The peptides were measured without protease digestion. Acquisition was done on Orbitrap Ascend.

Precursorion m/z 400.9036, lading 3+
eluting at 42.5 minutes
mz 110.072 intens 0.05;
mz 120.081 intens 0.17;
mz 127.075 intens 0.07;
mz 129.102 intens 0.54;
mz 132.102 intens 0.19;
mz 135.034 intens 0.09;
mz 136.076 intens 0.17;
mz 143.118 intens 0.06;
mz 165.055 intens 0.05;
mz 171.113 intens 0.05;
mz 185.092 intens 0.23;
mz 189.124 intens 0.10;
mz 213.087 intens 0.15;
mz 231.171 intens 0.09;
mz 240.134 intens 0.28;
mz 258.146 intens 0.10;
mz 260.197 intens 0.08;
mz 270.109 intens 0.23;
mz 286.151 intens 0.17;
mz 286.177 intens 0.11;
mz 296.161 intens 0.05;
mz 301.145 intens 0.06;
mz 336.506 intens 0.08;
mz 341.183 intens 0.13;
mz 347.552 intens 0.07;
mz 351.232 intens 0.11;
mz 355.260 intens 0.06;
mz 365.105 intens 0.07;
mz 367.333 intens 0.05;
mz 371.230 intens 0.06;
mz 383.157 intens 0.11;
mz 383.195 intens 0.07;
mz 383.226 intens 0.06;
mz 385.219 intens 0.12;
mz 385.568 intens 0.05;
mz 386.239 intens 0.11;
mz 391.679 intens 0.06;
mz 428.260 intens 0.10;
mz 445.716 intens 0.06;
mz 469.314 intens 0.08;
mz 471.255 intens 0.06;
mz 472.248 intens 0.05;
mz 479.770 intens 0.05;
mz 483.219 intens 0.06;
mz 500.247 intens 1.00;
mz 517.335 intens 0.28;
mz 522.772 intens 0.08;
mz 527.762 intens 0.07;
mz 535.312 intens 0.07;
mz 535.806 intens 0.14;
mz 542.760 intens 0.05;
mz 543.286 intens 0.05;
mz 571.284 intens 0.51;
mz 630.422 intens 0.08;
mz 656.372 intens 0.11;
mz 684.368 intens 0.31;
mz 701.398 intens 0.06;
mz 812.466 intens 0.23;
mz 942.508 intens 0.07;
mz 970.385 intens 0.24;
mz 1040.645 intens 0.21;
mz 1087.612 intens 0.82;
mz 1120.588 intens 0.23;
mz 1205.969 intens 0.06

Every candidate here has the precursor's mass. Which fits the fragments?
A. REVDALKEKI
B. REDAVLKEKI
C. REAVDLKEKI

The answer is A. Matched b and y ions: 12 for A, 10 for B and 10 for C.

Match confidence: almost certain, 99%
Explained peaks:
132.102	y1 +I
260.197	y2 +K
517.335	y4 +KE
630.422	y5 +L
351.232	y6++ +A
286.151	b2 +RE
385.219	b3 +V
500.247	b4 +D
571.284	b5 +A
684.368	b6 +L
812.466	b7 +K
471.255	b8++ +E
371.230	y3-H2O
483.219	b4-NH3
543.286	a5
656.372	a6
386.239	int. KEK